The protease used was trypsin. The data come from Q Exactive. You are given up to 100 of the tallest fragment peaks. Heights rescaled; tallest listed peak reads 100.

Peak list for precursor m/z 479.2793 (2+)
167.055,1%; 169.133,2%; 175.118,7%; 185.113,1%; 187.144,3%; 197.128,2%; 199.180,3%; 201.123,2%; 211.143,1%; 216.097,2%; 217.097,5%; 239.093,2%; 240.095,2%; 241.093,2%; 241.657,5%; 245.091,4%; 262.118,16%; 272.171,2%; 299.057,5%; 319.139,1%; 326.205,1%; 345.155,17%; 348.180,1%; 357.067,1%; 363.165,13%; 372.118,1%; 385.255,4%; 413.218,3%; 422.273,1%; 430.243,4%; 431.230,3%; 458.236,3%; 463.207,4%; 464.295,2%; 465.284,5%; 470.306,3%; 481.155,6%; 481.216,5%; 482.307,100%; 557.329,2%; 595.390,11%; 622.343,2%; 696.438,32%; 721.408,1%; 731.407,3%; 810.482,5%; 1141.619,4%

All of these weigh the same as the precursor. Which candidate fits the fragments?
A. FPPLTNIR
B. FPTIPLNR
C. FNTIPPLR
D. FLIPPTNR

Option C: FNTIPPLR.

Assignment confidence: 0.99
Fragment assignments:
* 175.118 = y1
* 211.143 = int. IP
* 216.097 = int. NT
* 241.657 = y4²⁺
* 245.091 = b2-NH3
* 262.118 = b2
* 345.155 = b3-H2O
* 363.165 = b3
* 385.255 = y3
* 458.236 = b4-H2O
* 464.295 = y4-H2O
* 465.284 = y4-NH3
* 482.307 = y4
* 595.390 = y5
* 696.438 = y6
* 810.482 = y7